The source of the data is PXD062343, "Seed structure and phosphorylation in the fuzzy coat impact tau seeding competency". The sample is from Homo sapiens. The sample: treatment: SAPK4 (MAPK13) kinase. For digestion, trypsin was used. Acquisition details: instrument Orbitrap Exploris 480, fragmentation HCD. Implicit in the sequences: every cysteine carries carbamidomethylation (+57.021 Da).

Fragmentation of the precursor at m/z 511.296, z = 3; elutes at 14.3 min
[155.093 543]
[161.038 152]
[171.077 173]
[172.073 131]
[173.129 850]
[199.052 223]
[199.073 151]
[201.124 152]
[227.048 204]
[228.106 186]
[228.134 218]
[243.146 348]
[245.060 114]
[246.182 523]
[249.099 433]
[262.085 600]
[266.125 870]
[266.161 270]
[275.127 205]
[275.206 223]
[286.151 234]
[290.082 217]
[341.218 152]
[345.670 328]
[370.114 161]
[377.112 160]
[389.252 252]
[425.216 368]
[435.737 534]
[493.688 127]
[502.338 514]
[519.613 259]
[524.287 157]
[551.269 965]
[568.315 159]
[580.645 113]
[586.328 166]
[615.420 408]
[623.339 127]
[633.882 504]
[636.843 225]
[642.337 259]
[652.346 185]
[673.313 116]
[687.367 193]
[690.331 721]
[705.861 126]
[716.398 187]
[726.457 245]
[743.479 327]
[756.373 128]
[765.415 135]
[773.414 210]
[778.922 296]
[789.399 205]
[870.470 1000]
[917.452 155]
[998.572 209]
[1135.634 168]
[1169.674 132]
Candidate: HQPGGGK[+27.9949]VQIINKK
ID confidence: very likely, 90%
Also possible: none
PTMs: formylation on K7 | Molecular formula: C67H114N22O19 | Calculated mass: 1530.8631 Da | Explained intensity: 35% | Backbone bonds with an ion: 7 of 13 | Protein match: Microtubule-associated protein tau (MAPT, P10636) | Species: Homo sapiens
Fragment assignments: internal-GGG (172.073), b2-17 (249.099), b2 (266.125), y2 (275.206), internal-VQI (341.218), b7^2+ (345.670), y3 (389.252), internal-PGGGK[+27.9949] (425.216), y4 (502.338), internal-PGGGK[+27.9949]V (524.287), y5 (615.420), y12^2+ (633.882), b7-17 (673.313), b7 (690.331), y6-17 (726.457), y6 (743.479), b8 (789.399), b9 (917.452)